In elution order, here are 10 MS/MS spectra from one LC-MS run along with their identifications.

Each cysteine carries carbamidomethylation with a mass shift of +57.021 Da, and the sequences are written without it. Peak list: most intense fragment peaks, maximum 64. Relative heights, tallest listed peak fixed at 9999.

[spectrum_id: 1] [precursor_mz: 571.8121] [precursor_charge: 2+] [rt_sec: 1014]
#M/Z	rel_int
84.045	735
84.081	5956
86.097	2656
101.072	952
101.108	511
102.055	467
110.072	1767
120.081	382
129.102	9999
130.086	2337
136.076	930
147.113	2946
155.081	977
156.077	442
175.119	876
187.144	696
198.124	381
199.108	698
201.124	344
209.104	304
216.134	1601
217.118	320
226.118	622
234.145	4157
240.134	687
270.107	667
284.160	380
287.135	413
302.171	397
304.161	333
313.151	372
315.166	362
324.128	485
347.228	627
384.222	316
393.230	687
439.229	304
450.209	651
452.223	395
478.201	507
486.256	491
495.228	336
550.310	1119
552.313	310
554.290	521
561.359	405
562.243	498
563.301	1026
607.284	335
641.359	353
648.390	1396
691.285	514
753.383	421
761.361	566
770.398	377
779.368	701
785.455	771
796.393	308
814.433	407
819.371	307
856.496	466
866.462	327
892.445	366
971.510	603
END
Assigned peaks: 147.113: y1 | 234.145: y2 | 347.228: y3 | 561.359: y5 | 648.390: y6 | 785.455: y7 | 393.230: y7^2 | 856.496: y8 | 971.510: y9 | 486.256: y9^2 | 287.135: b2 | 495.228: b4 | 796.393: b7 | 129.102: y1-H2O | 130.086: y1-NH3 | 216.134: y2-H2O | 217.118: y2-NH3 | 384.222: y7-H2O^2 | 270.107: b2-NH3 | 478.201: b4-NH3 | 779.368: b7-NH3 | 892.445: b8-NH3 | 563.301: precursor-NH3^2 | 201.124: int(LS) | 209.104: int(AH) | 284.160: int(STL-H2O) | 302.171: int(STL) | 324.128: int(DAH) | 439.229: int(HSTL) | 84.081: imm(K-NH3) | 86.097: imm(L/I) | 101.108: imm(K) | 110.072: imm(H)
Likeliest peptide: [Carbamyl]-KDAHSTLLSK
Chance of being right: 99%
Mass error: +0.4 ppm | Cleavages seen: 8 of 9

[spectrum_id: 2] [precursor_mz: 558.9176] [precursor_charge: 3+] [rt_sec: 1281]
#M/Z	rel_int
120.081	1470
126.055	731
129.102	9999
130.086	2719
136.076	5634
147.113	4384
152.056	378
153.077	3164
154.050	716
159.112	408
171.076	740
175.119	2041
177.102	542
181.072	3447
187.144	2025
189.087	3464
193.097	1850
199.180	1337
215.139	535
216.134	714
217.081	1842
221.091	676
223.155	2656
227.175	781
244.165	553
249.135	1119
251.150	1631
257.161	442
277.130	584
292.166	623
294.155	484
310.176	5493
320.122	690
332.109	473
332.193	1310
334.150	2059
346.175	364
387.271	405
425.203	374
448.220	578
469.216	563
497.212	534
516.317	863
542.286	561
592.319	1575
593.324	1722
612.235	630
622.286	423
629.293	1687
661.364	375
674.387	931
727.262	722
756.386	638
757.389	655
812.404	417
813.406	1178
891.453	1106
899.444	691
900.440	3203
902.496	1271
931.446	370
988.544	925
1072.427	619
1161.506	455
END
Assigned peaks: 147.113: y1 | 310.176: y2 | 425.203: y3 | 629.293: y5 | 757.389: y6 | 931.446: y8 | 1161.506: y10 | 181.072: b1 | 294.155: b2 | 129.102: y1-H2O | 130.086: y1-NH3 | 292.166: y2-H2O | 153.077: a1 | 320.122: int(GFD) | 448.220: int(KGFD) | 120.081: imm(F) | 136.076: imm(Y)
Likeliest peptide: [Carbamyl]-HIGYDDSSKGFDYK
Chance of being right: 99%
Mass error: -0.7 ppm | Cleavages seen: 9 of 13

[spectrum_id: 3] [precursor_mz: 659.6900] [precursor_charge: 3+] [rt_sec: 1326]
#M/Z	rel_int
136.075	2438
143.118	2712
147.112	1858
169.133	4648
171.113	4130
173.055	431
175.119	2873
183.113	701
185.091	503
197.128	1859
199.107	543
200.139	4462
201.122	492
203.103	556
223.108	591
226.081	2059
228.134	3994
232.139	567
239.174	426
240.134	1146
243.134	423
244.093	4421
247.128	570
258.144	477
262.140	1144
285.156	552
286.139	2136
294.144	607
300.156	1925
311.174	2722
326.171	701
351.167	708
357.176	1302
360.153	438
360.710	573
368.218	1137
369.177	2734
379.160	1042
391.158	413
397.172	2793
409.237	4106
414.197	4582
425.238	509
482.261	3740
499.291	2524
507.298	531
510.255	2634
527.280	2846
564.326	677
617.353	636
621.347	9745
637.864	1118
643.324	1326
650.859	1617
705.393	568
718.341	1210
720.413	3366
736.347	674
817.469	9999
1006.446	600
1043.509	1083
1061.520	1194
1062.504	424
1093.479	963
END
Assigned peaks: 175.119: y1 | 232.139: y2 | 507.298: y4 | 564.326: y5 | 621.347: y6 | 311.174: y6^2 | 720.413: y7 | 360.710: y7^2 | 817.469: y8 | 409.237: y8^2 | 736.347: b6 | 1061.520: b9 | 360.153: b3-H2O | 718.341: b6-H2O | 1043.509: b9-H2O | 203.103: a2 | 326.171: int(PVE) | 425.238: int(PVEV)
Likeliest peptide: ETFEKTPVEVPVGGFKGR
Chance of being right: 90%
Mass error: +5.8 ppm | Cleavages seen: 9 of 17

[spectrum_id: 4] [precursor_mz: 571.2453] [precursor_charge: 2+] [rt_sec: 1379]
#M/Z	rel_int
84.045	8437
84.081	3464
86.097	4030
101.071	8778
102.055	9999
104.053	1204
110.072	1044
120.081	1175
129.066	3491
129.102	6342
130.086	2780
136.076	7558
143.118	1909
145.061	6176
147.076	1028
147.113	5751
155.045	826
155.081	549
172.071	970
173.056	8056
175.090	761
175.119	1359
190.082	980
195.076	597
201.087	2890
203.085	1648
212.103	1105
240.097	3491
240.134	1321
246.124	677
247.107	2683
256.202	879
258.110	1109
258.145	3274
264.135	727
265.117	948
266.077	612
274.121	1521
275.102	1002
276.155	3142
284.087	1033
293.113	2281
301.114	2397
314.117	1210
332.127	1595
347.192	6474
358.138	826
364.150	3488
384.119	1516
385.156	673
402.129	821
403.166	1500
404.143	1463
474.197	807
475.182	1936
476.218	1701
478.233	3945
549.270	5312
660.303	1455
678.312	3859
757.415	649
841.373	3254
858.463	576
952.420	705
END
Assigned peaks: 147.113: y1 | 276.155: y2 | 347.192: y3 | 478.233: y4 | 549.270: y5 | 678.312: y6 | 841.373: y7 | 173.056: b1 | 301.114: b2 | 129.102: y1-H2O | 130.086: y1-NH3 | 258.145: y2-H2O | 660.303: y6-H2O | 476.218: y8-H2O^2 | 284.087: b2-NH3 | 145.061: a1 | 175.090: int(AM-CO) | 201.087: int(EA) | 203.085: int(AM) | 265.117: int(YE-CO) | 274.121: int(AMA) | 275.102: int(YE-H2O) | 293.113: int(YE) | 314.117: int(EAM-H2O) | 332.127: int(EAM) | 364.150: int(YEA) | 403.166: int(EAMA) | 84.045: imm(E-H2O) | 84.081: imm(K-NH3) | 101.071: imm(Q) | 102.055: imm(E) | 104.053: imm(M) | 136.076: imm(Y)
Likeliest peptide: [Carbamyl]-EQYEAMAEK
Chance of being right: 99%
Mass error: +0.3 ppm | Cleavages seen: 8 of 8

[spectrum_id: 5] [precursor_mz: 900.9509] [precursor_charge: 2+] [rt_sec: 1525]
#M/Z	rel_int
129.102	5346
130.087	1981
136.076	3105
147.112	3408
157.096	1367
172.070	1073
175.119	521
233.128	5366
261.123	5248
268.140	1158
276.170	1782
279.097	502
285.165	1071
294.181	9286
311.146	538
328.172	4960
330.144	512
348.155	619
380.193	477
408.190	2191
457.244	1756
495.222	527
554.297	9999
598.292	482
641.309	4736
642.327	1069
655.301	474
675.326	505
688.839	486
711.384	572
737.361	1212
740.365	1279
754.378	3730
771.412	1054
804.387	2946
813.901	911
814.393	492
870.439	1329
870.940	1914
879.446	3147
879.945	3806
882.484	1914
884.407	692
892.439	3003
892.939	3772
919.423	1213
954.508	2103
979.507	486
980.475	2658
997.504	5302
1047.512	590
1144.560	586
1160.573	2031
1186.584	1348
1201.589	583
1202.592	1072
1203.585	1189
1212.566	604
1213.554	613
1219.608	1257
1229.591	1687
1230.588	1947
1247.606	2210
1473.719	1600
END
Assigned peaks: 147.112: y1 | 294.181: y2 | 457.244: y3 | 554.297: y4 | 804.387: y6 | 919.423: y7 | 1047.512: y8 | 688.839: y11^2 | 1473.719: y12 | 737.361: y12^2 | 172.070: b1 | 328.172: b2 | 641.309: b5 | 754.378: b6 | 882.484: b7 | 997.504: b8 | 1160.573: b9 | 1247.606: b10 | 129.102: y1-H2O | 130.087: y1-NH3 | 276.170: y2-H2O | 311.146: b2-NH3 | 495.222: b4-NH3 | 979.507: b8-H2O | 980.475: b8-NH3 | 1229.591: b10-H2O | 1230.588: b10-NH3 | 1219.608: a10 | 892.439: precursor-NH3^2 | 233.128: int(PY-CO) | 261.123: int(PY) | 279.097: int(DY) | 330.144: int(YSP-H2O) | 348.155: int(YSP) | 408.190: int(PYF) | 136.076: imm(Y) | 892.939: precursor-NH3^2 M+1
Likeliest peptide: [Carbamyl]-QRPSEIKDYSPYFK
Chance of being right: 99%
Mass error: +1.7 ppm | Cleavages seen: 12 of 13

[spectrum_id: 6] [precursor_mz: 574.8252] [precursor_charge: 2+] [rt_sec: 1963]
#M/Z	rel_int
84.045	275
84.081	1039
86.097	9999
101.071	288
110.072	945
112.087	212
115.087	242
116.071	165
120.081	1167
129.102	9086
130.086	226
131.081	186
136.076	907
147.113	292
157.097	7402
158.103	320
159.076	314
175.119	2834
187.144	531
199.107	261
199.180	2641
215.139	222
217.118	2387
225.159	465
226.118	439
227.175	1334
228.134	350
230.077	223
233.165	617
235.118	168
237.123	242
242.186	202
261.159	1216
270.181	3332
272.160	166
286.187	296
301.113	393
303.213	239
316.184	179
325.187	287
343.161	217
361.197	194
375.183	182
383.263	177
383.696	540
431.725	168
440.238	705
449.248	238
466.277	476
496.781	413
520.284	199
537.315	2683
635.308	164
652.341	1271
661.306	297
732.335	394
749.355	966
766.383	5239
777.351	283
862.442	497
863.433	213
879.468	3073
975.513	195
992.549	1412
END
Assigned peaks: 175.119: y1 | 303.213: y2 | 466.277: y3 | 537.315: y4 | 652.341: y5 | 766.383: y6 | 383.696: y6^2 | 879.468: y7 | 440.238: y7^2 | 992.549: y8 | 496.781: y8^2 | 157.097: b1 | 270.181: b2 | 383.263: b3 | 286.187: y2-NH3 | 449.248: y3-NH3 | 520.284: y4-NH3 | 635.308: y5-NH3 | 749.355: y6-NH3 | 375.183: y6-NH3^2 | 862.442: y7-NH3 | 431.725: y7-NH3^2 | 129.102: a1 | 242.186: a2 | 199.180: int(LI-CO) | 227.175: int(LI) | 228.134: int(IN) | 230.077: int(ND) | 301.113: int(NDA) | 343.161: int(IND) | 84.081: imm(K-NH3) | 86.097: imm(L/I) | 112.087: imm(R-NH3) | 136.076: imm(Y)
Likeliest peptide: [Carbamyl]-ILINDAYKR
Chance of being right: 99%
Mass error: +0.8 ppm | Cleavages seen: 8 of 8

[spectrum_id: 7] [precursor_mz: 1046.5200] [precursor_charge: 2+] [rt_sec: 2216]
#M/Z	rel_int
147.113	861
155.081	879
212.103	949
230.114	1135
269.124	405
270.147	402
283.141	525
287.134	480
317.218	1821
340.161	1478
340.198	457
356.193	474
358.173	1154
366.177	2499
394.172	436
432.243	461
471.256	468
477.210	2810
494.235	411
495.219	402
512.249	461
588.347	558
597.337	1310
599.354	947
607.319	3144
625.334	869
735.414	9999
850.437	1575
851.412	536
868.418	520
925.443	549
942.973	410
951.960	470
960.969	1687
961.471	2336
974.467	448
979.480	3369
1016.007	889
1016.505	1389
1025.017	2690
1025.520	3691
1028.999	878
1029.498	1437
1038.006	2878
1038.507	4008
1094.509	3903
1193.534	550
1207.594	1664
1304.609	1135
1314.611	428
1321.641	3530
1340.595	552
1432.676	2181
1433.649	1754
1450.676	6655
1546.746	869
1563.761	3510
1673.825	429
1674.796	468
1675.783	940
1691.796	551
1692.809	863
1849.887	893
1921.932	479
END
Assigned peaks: 147.113: y1 | 317.218: y3 | 432.243: y4 | 588.347: y5 | 735.414: y6 | 850.437: y7 | 979.480: y8 | 1094.509: y9 | 1207.594: y10 | 1321.641: y11 | 1450.676: y12 | 1563.761: y13 | 1849.887: y16 | 925.443: y16^2 | 960.969: y17^2 | 961.471: y8-H2O | 1304.609: y11-NH3 | 1432.676: y12-H2O | 1433.649: y12-NH3 | 1546.746: y13-NH3 | 1673.825: y14-H2O | 1674.796: y14-NH3 | 951.960: y17-H2O^2 | 283.141: b3-NH3 | 512.249: b5-NH3 | 625.334: b6-NH3 | 868.418: b8-NH3 | 1340.595: b12-NH3 | 1038.006: precursor-NH3^2 | 212.103: int(TQ-H2O) | 230.114: int(TQ) | 269.124: int(GTQ-H2O) | 287.134: int(GTQ) | 358.173: int(AGTQ) | 1038.507: precursor-NH3^2 M+1
Likeliest peptide: [Carbamyl]-KAGTQIENIDEDFRDGLK
Chance of being right: 99%
Mass error: +1.0 ppm | Cleavages seen: 14 of 17

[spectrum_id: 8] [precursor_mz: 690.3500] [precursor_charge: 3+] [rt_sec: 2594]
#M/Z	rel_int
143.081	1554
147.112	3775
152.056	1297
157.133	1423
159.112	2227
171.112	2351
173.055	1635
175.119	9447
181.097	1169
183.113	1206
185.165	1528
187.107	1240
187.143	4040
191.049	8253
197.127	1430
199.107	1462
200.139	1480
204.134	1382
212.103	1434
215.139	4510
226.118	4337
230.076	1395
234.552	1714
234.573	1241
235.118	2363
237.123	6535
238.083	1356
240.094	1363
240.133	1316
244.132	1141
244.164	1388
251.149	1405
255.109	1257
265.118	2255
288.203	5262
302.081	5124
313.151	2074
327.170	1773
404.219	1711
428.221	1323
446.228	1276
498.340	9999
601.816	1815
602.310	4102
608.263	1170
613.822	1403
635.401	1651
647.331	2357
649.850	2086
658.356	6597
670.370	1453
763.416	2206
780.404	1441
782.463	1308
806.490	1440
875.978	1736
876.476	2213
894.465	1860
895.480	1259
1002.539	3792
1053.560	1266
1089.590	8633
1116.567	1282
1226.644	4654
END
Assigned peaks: 175.119: y1 | 288.203: y2 | 498.340: y4 | 635.401: y5 | 782.463: y6 | 1002.539: y8 | 1089.590: y9 | 1226.644: y10 | 613.822: y10^2 | 670.370: y11^2 | 763.416: y13^2 | 875.978: y15^2 | 191.049: b1 | 255.109: b2-CH4SO | 302.081: b2-NH3 | 313.151: int(PQS) | 876.476: y15^2 M+1
Likeliest peptide: [Carbamyl]-M[Oxidation]QPQSVLHSGYFHPLLR
Chance of being right: 99%
Mass error: -1.5 ppm | Cleavages seen: 12 of 16

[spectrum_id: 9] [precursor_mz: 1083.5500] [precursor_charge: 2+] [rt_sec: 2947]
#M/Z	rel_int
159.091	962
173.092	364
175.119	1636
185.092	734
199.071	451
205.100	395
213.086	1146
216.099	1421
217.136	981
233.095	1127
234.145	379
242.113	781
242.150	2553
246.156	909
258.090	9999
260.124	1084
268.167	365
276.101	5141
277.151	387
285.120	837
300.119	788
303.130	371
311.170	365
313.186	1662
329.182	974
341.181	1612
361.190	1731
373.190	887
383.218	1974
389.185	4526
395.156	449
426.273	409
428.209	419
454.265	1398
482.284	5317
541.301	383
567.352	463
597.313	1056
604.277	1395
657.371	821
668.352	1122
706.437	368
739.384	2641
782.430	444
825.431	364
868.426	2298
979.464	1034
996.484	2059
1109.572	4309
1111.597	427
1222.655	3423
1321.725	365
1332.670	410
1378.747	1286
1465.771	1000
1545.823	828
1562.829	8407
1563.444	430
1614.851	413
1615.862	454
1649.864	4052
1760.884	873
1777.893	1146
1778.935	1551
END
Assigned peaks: 175.119: y1 | 246.156: y2 | 383.218: y3 | 482.284: y4 | 597.313: y5 | 668.352: y6 | 739.384: y7 | 868.426: y8 | 996.484: y9 | 1109.572: y10 | 1222.655: y11 | 1321.725: y12 | 1378.747: y13 | 1465.771: y14 | 1562.829: y15 | 1649.864: y16 | 825.431: y16^2 | 276.101: b2 | 389.185: b3 | 604.277: b5 | 979.464: y9-NH3 | 1760.884: y17-NH3 | 258.090: b2-H2O | 361.190: a3 | 185.092: int(SP) | 216.099: int(QS) | 242.113: int(PSG) | 242.150: int(IQ) | 311.170: int(IQS-H2O) | 329.182: int(IQS) | 341.181: int(PSGV) | 373.190: int(MIQ) | 454.265: int(PSGVI) | 567.352: int(PSGVIL)
Likeliest peptide: [Carbamyl]-TMIQSPSGVILQEAADVHAR
Chance of being right: 99%
Mass error: -2.1 ppm | Cleavages seen: 18 of 19

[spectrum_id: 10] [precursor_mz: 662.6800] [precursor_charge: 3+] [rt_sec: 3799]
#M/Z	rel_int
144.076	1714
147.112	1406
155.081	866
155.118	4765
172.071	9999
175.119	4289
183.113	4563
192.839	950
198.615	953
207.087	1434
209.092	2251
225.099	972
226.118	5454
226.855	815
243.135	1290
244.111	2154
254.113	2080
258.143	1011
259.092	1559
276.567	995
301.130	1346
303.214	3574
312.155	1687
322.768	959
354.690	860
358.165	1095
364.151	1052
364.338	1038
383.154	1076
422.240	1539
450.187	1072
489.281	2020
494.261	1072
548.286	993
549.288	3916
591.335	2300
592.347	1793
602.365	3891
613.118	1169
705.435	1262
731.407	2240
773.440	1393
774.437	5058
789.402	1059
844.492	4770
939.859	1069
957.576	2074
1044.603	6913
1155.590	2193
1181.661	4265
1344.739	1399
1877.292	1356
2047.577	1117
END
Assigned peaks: 175.119: y1 | 303.214: y2 | 489.281: y4 | 602.365: y5 | 731.407: y6 | 844.492: y7 | 957.576: y8 | 1044.603: y9 | 1181.661: y10 | 591.335: y10^2 | 1344.739: y11 | 172.071: b1 | 254.113: b2-NH3 | 383.154: b3-NH3 | 144.076: a1 | 207.087: int(HS-H2O) | 225.099: int(HS) | 243.135: int(EL) | 258.143: int(EK) | 259.092: int(EE) | 301.130: int(YH)
Likeliest peptide: [Carbamyl]-QVEELYHSLLELGEKR
Chance of being right: 99%
Mass error: -1.8 ppm | Cleavages seen: 11 of 15

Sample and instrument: Taxonomy: Homo sapiens. Pilot study comparing proteomics quantification strategies (label-free, tandem mass tag labelling and data-independent acquisition) on lung squamous cell carcinomas and adjacent lung tissues. This dataset is the label-free arm: four tumour and four adjacent non-tumour tissue samples, each split into 12 basic reversed-phase fractions and injected in duplicate. Experimental condition: material: lung tissue; clinical group: lung squamous cell carcinoma tumor; method: label-free LC-MS/MS, Q Exactive, basic reversed-phase fractionation; fraction: bRPLC fraction 06. Enzyme: trypsin. Fragmentation was done with HCD.